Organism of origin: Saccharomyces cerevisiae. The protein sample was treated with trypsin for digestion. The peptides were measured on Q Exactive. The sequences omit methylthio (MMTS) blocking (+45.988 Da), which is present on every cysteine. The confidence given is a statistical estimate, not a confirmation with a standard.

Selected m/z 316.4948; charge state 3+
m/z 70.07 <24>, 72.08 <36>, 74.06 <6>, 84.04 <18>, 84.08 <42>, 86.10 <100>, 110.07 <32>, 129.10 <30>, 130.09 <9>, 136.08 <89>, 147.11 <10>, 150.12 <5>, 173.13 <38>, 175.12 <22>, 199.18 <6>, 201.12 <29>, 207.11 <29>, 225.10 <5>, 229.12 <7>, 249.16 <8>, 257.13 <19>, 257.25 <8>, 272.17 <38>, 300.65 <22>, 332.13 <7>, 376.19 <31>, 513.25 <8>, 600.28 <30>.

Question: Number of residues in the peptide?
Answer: 8 amino acid residues.

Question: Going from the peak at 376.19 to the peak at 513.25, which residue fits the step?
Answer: The gap equals 137.06 and corresponds to histidine (H), which has a residue mass of 137.06.

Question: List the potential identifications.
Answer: AYLSHSNR 98%

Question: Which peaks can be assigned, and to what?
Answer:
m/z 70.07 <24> [n/a], 72.08 <36> [n/a], 74.06 <6> [n/a], 84.04 <18> [n/a], 84.08 <42> [n/a], 86.10 <100> [Imm-L/I], 110.07 <32> [Imm-H], 129.10 <30> [n/a], 130.09 <9> [n/a], 136.08 <89> [Imm-Y], 147.11 <10> [n/a], 150.12 <5> [n/a], 173.13 <38> [int(LS-28)], 175.12 <22> [y1], 199.18 <6> [n/a], 201.12 <29> [int(LS)], 207.11 <29> [a2], 225.10 <5> [int(SH)], 229.12 <7> [n/a], 249.16 <8> [n/a], 257.13 <19> [y4^2], 257.25 <8> [n/a], 272.17 <38> [n/a], 300.65 <22> [y5^2], 332.13 <7> [n/a], 376.19 <31> [y3], 513.25 <8> [y4], 600.28 <30> [y5].

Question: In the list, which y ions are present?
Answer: y1, y3, y4 and y5.